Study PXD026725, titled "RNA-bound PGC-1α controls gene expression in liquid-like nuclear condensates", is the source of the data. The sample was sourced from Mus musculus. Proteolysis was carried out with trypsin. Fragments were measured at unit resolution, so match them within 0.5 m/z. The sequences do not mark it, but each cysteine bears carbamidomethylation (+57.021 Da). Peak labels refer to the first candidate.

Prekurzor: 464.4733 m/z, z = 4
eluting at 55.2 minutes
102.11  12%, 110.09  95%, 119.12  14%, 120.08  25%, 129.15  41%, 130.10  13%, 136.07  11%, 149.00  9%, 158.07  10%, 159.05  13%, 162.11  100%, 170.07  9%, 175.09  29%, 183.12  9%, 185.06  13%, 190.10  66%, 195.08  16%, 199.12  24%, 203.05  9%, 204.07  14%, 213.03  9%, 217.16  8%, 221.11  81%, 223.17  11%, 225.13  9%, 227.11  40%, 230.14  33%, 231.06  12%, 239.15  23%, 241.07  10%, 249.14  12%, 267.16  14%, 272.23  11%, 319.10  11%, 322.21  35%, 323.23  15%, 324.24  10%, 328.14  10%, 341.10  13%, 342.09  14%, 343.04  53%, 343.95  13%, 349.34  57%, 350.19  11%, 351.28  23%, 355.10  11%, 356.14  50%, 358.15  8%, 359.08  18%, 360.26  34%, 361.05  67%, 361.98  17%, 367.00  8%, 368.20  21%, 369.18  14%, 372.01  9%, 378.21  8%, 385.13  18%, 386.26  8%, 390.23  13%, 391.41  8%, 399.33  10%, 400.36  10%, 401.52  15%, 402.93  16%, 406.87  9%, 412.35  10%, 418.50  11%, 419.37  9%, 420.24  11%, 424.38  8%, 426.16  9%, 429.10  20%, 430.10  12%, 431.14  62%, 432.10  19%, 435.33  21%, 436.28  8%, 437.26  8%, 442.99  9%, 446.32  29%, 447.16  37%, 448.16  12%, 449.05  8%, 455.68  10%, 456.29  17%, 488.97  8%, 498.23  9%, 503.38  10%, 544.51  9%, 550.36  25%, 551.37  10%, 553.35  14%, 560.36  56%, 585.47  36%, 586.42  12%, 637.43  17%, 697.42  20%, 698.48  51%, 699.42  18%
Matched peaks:
322.21,y2
175.09,y1
446.32,b4
550.36,y4
120.08,immonium F
435.33,y3
637.43,y5
553.35,b10^2+
551.37,y4 iso1
503.38,b5
436.28,y3 iso1
424.38,b8^2+
488.97,b9^2+
Interpretation: DDSKGKSEEELSDLFR
Probability: 0.99
Monoisotopic mass: 1853.8643 Da; Precursor error: -0.1 ppm; Matched intensity: 12%; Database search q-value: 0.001; Protein match: Troponin C, slow skeletal and cardiac muscles (Tnnc1, P19123); Species: Mus musculus; Neutral mass: 1853.864 Da; Stretches of unproven order: D1-K4, K6-E8